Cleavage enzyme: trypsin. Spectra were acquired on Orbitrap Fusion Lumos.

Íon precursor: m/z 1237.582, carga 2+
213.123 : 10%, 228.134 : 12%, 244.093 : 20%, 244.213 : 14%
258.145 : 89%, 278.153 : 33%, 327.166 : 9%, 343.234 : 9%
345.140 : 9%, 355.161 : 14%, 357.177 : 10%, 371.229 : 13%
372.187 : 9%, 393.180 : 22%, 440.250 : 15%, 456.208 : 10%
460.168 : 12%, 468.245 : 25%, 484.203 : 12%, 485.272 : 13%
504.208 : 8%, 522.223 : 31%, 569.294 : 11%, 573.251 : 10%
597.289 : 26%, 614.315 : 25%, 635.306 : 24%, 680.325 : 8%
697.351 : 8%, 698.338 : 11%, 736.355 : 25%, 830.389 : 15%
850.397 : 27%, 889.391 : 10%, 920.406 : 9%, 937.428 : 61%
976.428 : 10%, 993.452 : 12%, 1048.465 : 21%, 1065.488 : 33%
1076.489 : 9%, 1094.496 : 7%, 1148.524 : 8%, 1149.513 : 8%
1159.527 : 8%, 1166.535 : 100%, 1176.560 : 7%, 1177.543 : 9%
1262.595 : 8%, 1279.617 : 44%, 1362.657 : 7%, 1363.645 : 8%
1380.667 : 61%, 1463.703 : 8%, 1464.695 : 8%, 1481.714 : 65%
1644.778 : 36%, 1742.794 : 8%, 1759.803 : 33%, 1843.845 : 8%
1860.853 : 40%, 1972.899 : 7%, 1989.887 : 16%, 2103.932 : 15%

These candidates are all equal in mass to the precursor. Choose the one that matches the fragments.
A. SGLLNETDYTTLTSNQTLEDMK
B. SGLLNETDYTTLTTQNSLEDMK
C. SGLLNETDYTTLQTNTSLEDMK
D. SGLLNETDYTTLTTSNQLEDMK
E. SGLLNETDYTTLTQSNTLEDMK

E, which is SGLLNETDYTTLTQSNTLEDMK.

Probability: 0.99
Assignments: 228.134 int(LN) | 244.093 int(NE) | 258.145 b(3) | 278.153 y(2) | 343.234 a(4) | 345.140 int(NET) | 357.177 int(LNE) | 371.229 b(4) | 393.180 y(3) | 460.168 int(NETD) | 468.245 b(5)-NH3 | 485.272 b(5) | 504.208 y(4)-H2O | 522.223 y(4) | 597.289 b(6)-NH3 | 614.315 b(6) | 635.306 y(5) | 697.351 b(7)-H2O | 698.338 b(7)-NH3 | 736.355 y(6) | 830.389 b(8) | 850.397 y(7) | 920.406 y(8)-NH3 | 937.428 y(8) | 976.428 b(9)-NH3 | 993.452 b(9) | 1048.465 y(9)-NH3 | 1065.488 y(9) | 1076.489 b(10)-H2O | 1094.496 b(10) | 1148.524 y(10)-H2O | 1149.513 y(10)-NH3 | 1166.535 y(10) | 1177.543 b(11)-H2O | 1262.595 y(11)-NH3 | 1279.617 y(11) | 1362.657 y(12)-H2O | 1363.645 y(12)-NH3 | 1380.667 y(12) | 1463.703 y(13)-H2O | 1464.695 y(13)-NH3 | 1481.714 y(13) | 1644.778 y(14) | 1759.803 y(15) | 1860.853 y(16) | 1989.887 y(17) | 2103.932 y(18)